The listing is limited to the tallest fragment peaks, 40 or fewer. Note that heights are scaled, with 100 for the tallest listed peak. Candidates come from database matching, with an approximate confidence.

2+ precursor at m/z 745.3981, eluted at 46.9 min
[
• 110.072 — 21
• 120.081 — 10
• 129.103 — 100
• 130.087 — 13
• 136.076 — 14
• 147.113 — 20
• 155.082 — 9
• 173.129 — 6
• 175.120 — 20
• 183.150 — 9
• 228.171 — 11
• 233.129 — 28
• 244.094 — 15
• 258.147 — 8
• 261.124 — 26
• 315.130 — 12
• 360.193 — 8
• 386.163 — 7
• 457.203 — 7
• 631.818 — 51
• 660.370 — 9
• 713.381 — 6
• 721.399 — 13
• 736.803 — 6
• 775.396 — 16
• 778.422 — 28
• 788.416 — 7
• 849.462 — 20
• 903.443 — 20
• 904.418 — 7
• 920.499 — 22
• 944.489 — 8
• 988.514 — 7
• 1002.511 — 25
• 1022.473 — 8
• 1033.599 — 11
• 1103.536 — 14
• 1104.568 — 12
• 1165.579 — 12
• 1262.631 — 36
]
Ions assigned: y1 +R 175.120, y7 721.399, y8 +G 778.422, y9 +A 849.462, y10 +A 920.499, b2 +DQ 244.094, b3 +A 315.130, b4 +A 386.163, b5 +A 457.203
Call: DQAAALAAGPTPPGPR
Estimated probability: 90%
Elemental formula: C64H104N20O21
Precursor error: +8.8 ppm
Matched intensity: 21%
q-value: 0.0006
Protein's organism: Homo sapiens
Likely interfering peptide: KVPYVDEEGNLVK, 2+, precursor 745.40. Ions: y1 147.113, b2 228.171, y7 788.416, y8 903.443, y9 1002.511, y10 1165.579, y11 1262.631

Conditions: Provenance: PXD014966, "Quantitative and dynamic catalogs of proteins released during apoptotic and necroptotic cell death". The material is from Homo sapiens. The sample: time: 1 h; method: label-free. The digest was prepared with trypsin. Note that fragmentation was by HCD.